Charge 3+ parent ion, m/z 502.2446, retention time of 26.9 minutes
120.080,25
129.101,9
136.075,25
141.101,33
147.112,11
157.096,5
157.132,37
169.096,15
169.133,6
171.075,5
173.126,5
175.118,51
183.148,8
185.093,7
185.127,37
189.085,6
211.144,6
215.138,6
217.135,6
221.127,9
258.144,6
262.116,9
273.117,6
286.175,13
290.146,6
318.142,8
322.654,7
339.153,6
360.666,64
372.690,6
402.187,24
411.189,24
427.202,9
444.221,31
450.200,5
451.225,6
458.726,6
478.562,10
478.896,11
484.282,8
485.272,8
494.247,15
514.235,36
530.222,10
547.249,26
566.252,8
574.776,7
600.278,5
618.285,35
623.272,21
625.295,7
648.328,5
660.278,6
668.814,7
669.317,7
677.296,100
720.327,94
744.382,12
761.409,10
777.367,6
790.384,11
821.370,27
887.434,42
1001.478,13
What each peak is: y1 +R at 175.118; y2 +D at 290.146; y3 +H at 427.202; y4 +S at 514.235; y5 +Y at 677.296; y5++ at 339.153; y6 +L at 790.384; y7 +P at 887.434; y7++ at 444.221; y8 +N at 1001.478; y9++ +F at 574.776; y10++ +T at 625.295; y11++ +S at 668.814; y12+++ +P at 478.562; b2 +AP at 169.096; b6 at 618.285; y2-NH3 at 273.117; y5-NH3 at 660.278; b6-H2O at 600.278; a2 at 141.101; internal-PS-CO at 157.096; internal-ST-H2O at 171.075; internal-PL-CO at 183.148; internal-PS at 185.093; internal-ST at 189.085; internal-PL at 211.144; internal-FN at 262.116; internal-STFN at 450.200; internal-PSTFN at 547.249; immonium F at 120.080; immonium Y at 136.075; y12+++ isotope at 478.896; y11++ isotope at 669.317
Best match: APSTFNPLYSHDR (99%)
Precursor error: +0.9 ppm; Explained intensity: 53%; Bonds covered: 12 of 12; Neutral mass: 1503.712 Da

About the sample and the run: Protein digestion was performed with trypsin. Which instrument and fragmentation? Orbitrap Exploris 480 and HCD.